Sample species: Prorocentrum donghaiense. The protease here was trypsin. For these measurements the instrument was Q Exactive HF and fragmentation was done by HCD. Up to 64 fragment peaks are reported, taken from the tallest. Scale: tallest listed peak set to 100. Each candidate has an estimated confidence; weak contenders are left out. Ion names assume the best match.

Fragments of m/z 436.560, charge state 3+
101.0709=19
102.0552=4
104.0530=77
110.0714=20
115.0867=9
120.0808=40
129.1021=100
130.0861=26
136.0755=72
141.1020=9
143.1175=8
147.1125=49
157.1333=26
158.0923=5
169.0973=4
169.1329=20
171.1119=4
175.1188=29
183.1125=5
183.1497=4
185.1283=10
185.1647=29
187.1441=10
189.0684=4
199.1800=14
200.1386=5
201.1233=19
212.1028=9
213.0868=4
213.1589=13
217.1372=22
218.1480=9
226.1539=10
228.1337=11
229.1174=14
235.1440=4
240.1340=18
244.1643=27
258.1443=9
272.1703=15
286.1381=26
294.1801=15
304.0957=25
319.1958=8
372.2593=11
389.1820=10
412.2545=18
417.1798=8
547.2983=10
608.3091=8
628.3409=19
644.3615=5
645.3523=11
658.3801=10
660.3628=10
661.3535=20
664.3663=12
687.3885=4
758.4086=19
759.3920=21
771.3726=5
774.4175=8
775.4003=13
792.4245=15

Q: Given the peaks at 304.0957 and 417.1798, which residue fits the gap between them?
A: Here the gap is 113.0841, a match for leucine or isoleucine (L/I) with its residue mass of 113.0841.

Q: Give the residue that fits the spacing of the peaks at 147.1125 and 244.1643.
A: The gap comes to 97.0518. The residue that fits is proline (P), residue mass 97.0528.

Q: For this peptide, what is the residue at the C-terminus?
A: K, that is, lysine.

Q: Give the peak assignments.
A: 147.11 is y1 +K | 244.16 is y2 +P | 372.26 is y3 +K | 664.37 is y5 +YE | 792.42 is y6 +Q | 189.07 is b2 +MG | 304.10 is b3 +D | 417.18 is b4 +L | 129.10 is y1-H2O | 130.09 is y1-NH3 | 226.15 is y2-H2O | 774.42 is y6-H2O | 775.40 is y6-NH3 | 389.18 is a4 | 286.14 is internal-GDL | 101.07 is immonium Q | 102.06 is immonium E | 104.05 is immonium M | 136.08 is immonium Y

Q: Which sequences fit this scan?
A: MGDLVQYEKPK
ID confidence: 0.99

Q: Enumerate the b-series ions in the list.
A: b2, b3 and b4.